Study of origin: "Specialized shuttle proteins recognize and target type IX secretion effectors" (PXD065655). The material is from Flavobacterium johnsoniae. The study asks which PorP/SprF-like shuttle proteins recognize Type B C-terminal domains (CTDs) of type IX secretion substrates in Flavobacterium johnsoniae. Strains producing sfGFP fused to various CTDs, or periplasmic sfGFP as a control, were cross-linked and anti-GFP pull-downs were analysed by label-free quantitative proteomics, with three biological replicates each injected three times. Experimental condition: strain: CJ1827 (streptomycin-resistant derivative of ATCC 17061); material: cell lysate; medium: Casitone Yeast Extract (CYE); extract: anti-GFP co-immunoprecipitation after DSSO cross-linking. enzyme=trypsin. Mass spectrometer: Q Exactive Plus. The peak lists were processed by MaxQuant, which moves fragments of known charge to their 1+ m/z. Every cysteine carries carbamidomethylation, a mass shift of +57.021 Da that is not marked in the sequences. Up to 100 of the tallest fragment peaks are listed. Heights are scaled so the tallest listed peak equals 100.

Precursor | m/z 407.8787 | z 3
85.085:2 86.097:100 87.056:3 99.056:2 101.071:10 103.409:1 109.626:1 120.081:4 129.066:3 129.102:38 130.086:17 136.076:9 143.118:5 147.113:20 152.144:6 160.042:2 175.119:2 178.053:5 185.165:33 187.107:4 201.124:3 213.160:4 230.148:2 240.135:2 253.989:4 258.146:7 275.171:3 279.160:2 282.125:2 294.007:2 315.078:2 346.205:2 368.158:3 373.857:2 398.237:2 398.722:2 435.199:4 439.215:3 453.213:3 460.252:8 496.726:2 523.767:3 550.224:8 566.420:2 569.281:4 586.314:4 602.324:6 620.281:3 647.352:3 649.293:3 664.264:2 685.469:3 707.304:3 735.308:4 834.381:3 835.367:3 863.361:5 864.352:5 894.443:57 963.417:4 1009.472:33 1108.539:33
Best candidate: IVDYRDNAQK (near certain, 99%)
Chemical formula: C52H84N16O18 | Precursor mass error: -0.6 ppm | Explained intensity: 76% | Bonds covered: 8 of 9 | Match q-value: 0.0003 | Order not fixed by the main ion series: Y4-R5
Fragment ions:
86.097  imm. L/I
87.056  imm. N
101.071  imm. Q
129.102  y1-H2O
130.086  y1-NH3
136.076  imm. Y
147.113  y1
185.165  a2
213.160  b2
258.146  y2-NH3
275.171  y2
346.205  y3
435.199  int. DYR
439.215  y7-NH3++
460.252  y4
496.726  y8-NH3++
550.224  int. DYRD
647.352  b5
894.443  y7
1009.472  y8
1108.539  y9